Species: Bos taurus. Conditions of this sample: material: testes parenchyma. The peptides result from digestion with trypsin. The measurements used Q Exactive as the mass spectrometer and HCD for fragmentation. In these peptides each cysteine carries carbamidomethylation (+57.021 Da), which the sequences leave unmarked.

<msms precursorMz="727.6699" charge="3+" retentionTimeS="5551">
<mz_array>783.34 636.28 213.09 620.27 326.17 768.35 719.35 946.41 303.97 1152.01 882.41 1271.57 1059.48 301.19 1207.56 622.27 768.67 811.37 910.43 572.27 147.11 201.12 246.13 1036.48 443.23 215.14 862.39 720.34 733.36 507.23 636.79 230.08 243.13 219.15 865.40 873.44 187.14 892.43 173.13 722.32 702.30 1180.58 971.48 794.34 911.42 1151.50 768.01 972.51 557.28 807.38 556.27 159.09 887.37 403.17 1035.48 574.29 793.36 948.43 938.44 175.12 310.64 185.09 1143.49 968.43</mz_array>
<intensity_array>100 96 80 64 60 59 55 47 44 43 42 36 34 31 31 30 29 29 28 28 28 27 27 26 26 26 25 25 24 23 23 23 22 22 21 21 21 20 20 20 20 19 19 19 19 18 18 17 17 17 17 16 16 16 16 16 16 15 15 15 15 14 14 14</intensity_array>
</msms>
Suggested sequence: VFNDYTAVPDLYFENAM(ox)R
Assignment confidence: 90%
Next best: none
Modifications: oxidation on M17 | Chemical formula: C99H141N23O31S | Precursor error: -0.3 ppm | Intensity explained: 33% | Bonds covered: 7 of 17 | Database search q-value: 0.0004 | Precursor neutral mass: 2179.988 Da
Assignments: {"175.12": "y1", "219.15": "a2", "326.17": "PDL internal", "507.23": "y4", "636.28": "y5", "719.35": "y6-CH4SO", "783.34": "y6", "793.36": "b7-H2O", "794.34": "b7-NH3", "811.37": "b7", "882.41": "y7-CH4SO", "892.43": "b8-H2O", "910.43": "b8", "946.41": "y7", "1271.57": "y10"}